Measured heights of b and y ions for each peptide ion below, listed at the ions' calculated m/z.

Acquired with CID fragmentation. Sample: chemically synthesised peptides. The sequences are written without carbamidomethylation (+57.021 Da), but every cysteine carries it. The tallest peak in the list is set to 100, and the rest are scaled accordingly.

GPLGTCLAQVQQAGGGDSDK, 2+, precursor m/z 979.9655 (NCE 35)
<pre>
349.172 15.00 y3
426.235 4.00 b5
464.199 3.00 y4
521.220 8.00 y5
578.242 18.99 y6
586.265 3.00 b6
635.263 73.00 y7
699.349 10.00 b7
706.300 72.02 y8
767.352 2.00 y15(2+)
770.387 14.00 b8
817.876 34.01 y16(2+)
834.359 40.99 y9
846.386 16.00 y17(2+)
898.445 25.00 b9
902.928 9.00 y18(2+)
951.455 6.00 y19(2+)
962.417 95.02 y10
997.514 26.00 b10
1061.486 85.99 y11
1125.572 23.00 b11
1189.544 79.98 y12
1253.631 24.00 b12
1260.582 100.00 y13
1324.668 33.01 b13
1373.666 39.99 y14
1381.689 8.00 b14
1438.711 6.00 b15
1495.732 3.00 b16
1533.696 33.01 y15
1610.759 26.00 b17
1634.744 9.00 y16
1691.765 11.00 y17
1697.791 2.00 b18
1804.849 4.00 y18
1812.818 12.00 b19
</pre>

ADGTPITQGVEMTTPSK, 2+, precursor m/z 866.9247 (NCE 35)
<pre>
331.198 11.00 y3
345.140 4.00 b4
432.245 9.00 y4
533.293 5.00 y5
555.277 4.00 b6
589.790 2.00 y11(2+)
646.332 1.00 y12(2+)
656.325 2.00 b7
664.333 8.00 y6
694.858 100.00 y13(2+)
745.382 7.00 y14(2+)
773.893 5.00 y15(2+)
784.384 6.00 b8
793.376 16.00 y7
831.406 2.00 y16(2+)
841.405 1.00 b9
892.444 3.00 y8
940.473 3.00 b10
949.466 28.00 y9
1069.516 4.00 b11
1077.525 11.00 y10
1178.572 33.01 y11
1200.557 4.00 b12
1291.656 3.00 y12
1301.604 6.00 b13
1388.709 42.99 y13
1402.652 7.00 b14
1546.778 1.00 y15
1586.737 2.00 b16
</pre>

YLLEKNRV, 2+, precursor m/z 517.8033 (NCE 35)
<pre>
258.666 3.00 y4(2+)
274.187 4.00 y2
277.155 50.00 b2
323.188 3.00 y5(2+)
379.730 100.00 y6(2+)
381.213 2.00 b6(2+)
388.230 30.00 y3
390.239 11.00 b3
436.272 42.99 y7(2+)
459.264 38.99 b7(2+)
645.368 62.01 y5
647.376 2.00 b5
758.452 95.02 y6
761.419 2.00 b6
871.536 2.00 y7
</pre>